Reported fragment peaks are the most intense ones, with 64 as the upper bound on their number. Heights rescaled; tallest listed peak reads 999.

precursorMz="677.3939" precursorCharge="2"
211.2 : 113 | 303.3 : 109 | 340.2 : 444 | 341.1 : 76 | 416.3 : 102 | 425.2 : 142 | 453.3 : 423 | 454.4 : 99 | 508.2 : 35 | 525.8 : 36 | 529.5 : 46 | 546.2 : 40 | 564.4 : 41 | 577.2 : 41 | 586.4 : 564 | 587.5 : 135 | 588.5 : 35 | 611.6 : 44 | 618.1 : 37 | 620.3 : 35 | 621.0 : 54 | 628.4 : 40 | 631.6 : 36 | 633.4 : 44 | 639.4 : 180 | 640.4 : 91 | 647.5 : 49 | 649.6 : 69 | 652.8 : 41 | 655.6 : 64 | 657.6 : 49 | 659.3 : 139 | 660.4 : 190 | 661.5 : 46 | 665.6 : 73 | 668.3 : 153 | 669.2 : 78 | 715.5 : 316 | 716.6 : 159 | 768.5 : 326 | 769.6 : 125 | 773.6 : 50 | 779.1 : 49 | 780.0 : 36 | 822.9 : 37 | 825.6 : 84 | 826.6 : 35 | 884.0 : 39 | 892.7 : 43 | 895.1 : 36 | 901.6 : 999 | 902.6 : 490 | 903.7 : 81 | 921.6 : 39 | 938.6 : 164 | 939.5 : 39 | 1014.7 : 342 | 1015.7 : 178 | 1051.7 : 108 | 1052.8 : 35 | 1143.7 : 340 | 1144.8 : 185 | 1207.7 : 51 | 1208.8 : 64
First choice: (+26)-LAEIWEGILGVK (confidence 0.90)
Modified residues: an acetaldehyde adduct on the N-terminus
Calculated monoisotopic mass: 1352.7704 Da
Matched intensity: 78%
Backbone bonds with an ion: 9 of 11
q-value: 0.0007
Source protein: Surfactin synthase subunit 2 (srfAB, Q04747)
Location: 974-985
Stretches of unproven order: L1-A2, G10-V11
Fragment ions:
303.3	y3 +GVK
416.3	y4 +L
529.5	y5 +I
586.4	y6 +G
715.5	y7 +E
901.6	y8 +W
1014.7	y9 +I
1143.7	y10 +E
211.2	b2 +(+26)-LA
340.2	b3 +E
453.3	b4 +I
639.4	b5 +W
768.5	b6 +E
825.6	b7 +G
938.6	b8 +I
1051.7	b9 +L
1207.7	b11 +GV
425.2	a4
668.3	prec-H2O²⁺
454.4	b4 M+1
587.5	y6 M+1
640.4	b5 M+1
716.6	y7 M+1
769.6	b6 M+1
826.6	b7 M+1
902.6	y8 M+1
939.5	b8 M+1
1015.7	y9 M+1
1052.8	b9 M+1
1144.8	y10 M+1

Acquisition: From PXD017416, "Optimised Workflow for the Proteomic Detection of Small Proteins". Taxonomy: Bacillus subtilis subsp. subtilis str. 168. Sample details: strain: 168 trp+; material: cells (intracellular proteins); extract: Lys-C digest; method: LTQ Orbitrap Elite, CID. Fragmented by CID. Fragment masses are of low resolution, good to about 0.5 m/z.